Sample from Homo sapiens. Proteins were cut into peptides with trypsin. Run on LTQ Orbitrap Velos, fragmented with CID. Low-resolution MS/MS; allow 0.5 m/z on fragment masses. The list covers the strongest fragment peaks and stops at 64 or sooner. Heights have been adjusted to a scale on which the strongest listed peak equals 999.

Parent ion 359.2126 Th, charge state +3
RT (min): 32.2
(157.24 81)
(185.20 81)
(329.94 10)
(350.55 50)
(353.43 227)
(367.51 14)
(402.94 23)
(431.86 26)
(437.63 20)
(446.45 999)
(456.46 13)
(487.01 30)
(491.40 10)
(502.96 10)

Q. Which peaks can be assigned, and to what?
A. y7²⁺ (402.94); a2 (157.24); y1 or b2 (185.20); y8²⁺ or b9²⁺ (446.45); parent-H2O³⁺ (353.43)

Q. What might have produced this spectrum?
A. AISAANLHLR(+10.01) (prob. 99%)